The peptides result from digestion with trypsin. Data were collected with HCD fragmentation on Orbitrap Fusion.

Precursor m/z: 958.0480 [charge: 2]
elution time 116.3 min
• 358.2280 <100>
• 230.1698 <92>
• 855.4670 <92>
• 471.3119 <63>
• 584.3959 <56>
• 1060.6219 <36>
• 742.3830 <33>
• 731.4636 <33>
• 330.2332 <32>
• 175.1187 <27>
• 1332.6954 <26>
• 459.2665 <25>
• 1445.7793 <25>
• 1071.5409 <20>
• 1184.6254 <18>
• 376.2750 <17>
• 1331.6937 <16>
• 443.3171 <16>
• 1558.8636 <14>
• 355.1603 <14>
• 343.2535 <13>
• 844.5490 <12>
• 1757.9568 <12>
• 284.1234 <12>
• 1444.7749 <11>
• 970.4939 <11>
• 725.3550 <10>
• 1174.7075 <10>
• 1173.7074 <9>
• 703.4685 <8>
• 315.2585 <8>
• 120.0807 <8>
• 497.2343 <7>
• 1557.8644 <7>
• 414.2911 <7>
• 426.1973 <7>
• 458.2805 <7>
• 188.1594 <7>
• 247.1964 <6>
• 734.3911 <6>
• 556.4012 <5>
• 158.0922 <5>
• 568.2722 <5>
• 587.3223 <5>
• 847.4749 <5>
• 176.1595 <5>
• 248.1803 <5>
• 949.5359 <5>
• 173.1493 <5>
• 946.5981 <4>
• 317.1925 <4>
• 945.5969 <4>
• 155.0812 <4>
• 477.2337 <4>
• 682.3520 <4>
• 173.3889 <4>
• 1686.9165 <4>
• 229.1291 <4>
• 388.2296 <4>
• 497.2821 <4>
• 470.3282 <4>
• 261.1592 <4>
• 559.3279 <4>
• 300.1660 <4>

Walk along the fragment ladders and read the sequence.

Since the precursor at m/z 958.0480 has charge 2+, its neutral mass is 1914.081 Da.

y ladder, read from the C-terminal end, beginning with water plus a proton (19.018):
y1 175.1187: +156.1009 = R
y3 317.1925: +142.0738 = perhaps A + A
y4 388.2296: +71.0371 = A
y5 459.2665: +71.0369 = A
y? 742.3830: +283.1165 = a gap, perhaps P + W
y? 855.4670: +113.0840 = L/I
y? 970.4939: +115.0269 = D
y? 1071.5409: +101.0470 = T
y? 1184.6254: +113.0845 = L/I
y? 1331.6937: +147.0683 = F
y? 1444.7749: +113.0812 = L/I
y? 1557.8644: +113.0895 = L/I
Step from the last y ion to MH+: 357.22 = Q with the terminal +229.16

From the N-terminus, the b series, with one proton (1.007) as its origin:
b1 358.2280: +357.2207 = Q with the terminal +229.16
b2 471.3119: +113.0839 = L/I
b3 584.3959: +113.0840 = L/I
b4 731.4636: +147.0677 = F
b5 844.5490: +113.0854 = L/I
b6 945.5969: +101.0479 = T
b7 1060.6219: +115.0250 = D
b8 1173.7074: +113.0855 = L/I

The steps fix [+229.1629]-QLLFLTDL[gap 283.1165]AA[gap 142.0738]R, where a mass stands for residues that they leave open. L stands for leucine or isoleucine, which have the same mass.

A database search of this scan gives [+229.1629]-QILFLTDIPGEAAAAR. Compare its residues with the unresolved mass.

The gap of 283.1165 is PGE, calculated 283.117.
The gap of 142.0738 is AA, calculated 142.074.
Calculated mass 1914.078 Da; observed 1914.081 Da.

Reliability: secure, 99%
Interpreted peaks: 120.0807 -> Imm-F, 155.0812 -> internal PG, 158.0922 -> y1-NH3, 175.1187 -> y1, 229.1291 -> y2-NH3, 230.1698 -> cleaved tag, 261.1592 -> internal LF, 284.1234 -> internal PGE, 300.1660 -> y3-NH3, 317.1925 -> y3, 330.2332 -> a1, 355.1603 -> internal PGEA, 358.2280 -> b1, 388.2296 -> y4, 426.1973 -> internal PGEAA, 443.3171 -> a2, 459.2665 -> y5, 471.3119 -> b2, 477.2337 -> y10-NH3 2+, 497.2343 -> internal PGEAAA, 556.4012 -> a3, 584.3959 -> b3, 703.4685 -> a4, 725.3550 -> y8-NH3, 731.4636 -> b4, 742.3830 -> y8, 844.5490 -> b5, 855.4670 -> y9, 945.5969 -> b6, 946.5981 -> b6 iso1, 949.5359 -> parent-NH3 2+, 970.4939 -> y10, 1060.6219 -> b7, 1071.5409 -> y11, 1173.7074 -> b8, 1174.7075 -> b8 iso1, 1184.6254 -> y12, 1331.6937 -> y13, 1332.6954 -> y13 iso1, 1444.7749 -> y14, 1557.8644 -> y15